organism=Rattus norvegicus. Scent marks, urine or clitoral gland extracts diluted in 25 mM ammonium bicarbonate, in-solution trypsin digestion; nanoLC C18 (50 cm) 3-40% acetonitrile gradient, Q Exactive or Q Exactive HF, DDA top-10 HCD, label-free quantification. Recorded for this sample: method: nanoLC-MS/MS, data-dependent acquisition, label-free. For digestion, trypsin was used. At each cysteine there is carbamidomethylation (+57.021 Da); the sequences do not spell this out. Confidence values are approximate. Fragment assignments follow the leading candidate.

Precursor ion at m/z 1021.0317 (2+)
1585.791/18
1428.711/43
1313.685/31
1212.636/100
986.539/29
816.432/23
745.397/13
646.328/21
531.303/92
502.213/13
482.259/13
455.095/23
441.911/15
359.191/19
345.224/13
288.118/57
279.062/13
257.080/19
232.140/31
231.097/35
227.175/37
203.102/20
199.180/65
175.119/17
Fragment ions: y1 at 175.119, y2 at 232.140, y3 at 345.224, y4 at 531.303, y5 at 646.328, y6 at 745.397, y7 at 816.432, y9 at 986.539, y11 at 1212.636, y12 at 1313.685, y13 at 1428.711, b2 at 227.175, a2 at 199.180, internal-TE-CO at 203.102, internal-TE at 231.097, internal-TEG at 288.118
Likeliest peptide: LITEGVDTPEGLAVDWIGR
Estimated confidence: confident, 99%
Mods: none
Formula: C91H145N23O30
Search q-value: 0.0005
Organism: Rattus norvegicus
Precursor neutral mass: 2040.049 Da
Stretches of unproven order: T3-V6, P9-E10, G11-L12